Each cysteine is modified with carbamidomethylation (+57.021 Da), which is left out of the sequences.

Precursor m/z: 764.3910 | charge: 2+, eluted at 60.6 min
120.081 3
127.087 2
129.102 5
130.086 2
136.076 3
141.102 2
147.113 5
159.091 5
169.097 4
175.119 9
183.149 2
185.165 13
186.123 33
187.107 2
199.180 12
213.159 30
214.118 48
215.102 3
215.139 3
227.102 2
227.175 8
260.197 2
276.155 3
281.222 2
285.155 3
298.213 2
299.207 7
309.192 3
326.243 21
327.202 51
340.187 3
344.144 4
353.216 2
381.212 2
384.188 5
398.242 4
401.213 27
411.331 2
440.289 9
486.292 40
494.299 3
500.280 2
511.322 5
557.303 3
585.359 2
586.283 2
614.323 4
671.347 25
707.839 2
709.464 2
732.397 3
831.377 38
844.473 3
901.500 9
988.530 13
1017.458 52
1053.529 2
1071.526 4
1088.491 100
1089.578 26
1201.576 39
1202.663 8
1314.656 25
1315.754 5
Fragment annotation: 175.12 [y1 +R], 401.21 [y3 +PE], 500.28 [y4 +V], 557.30 [y5 +G], 614.32 [y6 +G], 671.35 [y7 +G], 831.38 [y8 +C], 1017.46 [y9 +W], 1088.49 [y10 +A], 1201.58 [y11 +I], 1314.66 [y12 +L], 214.12 [b2 +NV], 327.20 [b3 +L], 440.29 [b4 +I], 511.32 [b5 +A], 384.19 [y3-NH3], 309.19 [b3-H2O], 494.30 [b5-NH3], 186.12 [a2], 299.21 [a3], 199.18 [int LI-CO], 227.10 [int PE], 227.18 [int LI], 298.21 [int LIA], 159.09 [imm W]
ID: NVLIAWCGGGVPER
Match probability: 0.99
Formula: C67H106N20O19S
Calculated mass: 1526.7664 Da
Error: +0.7 ppm
Matched intensity: 68%
Backbone bonds with an ion: 11 of 13
Observed mass: 1526.767 Da
Order not shown by the fragments: N1-V2, P12-E13
Further peaks fit a co-eluting peptide: LVLITSGGTTVPLEK, 2+, precursor 764.45. Ions: 147.11 [y1], 213.16 [b2], 276.16 [y2], 326.24 [b3], 486.29 [y4], 585.36 [y5], 844.47 [y8], 901.50 [y9], 988.53 [y10], 1089.58 [y11], 1202.66 [y12]

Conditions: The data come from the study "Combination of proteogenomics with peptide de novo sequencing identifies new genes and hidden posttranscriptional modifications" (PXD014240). The material is from Sordaria macrospora. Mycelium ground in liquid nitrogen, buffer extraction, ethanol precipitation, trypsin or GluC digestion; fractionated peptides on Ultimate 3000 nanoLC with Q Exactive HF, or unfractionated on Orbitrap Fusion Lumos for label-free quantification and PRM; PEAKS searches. Sample details: strain: R19027 (wild type); genotype: wild type; genome: PRJNA391581; material: mycelium; time: 7 days; medium: BMM liquid medium; method: trypsin digestion, pH 8. The enzyme used for digestion was trypsin.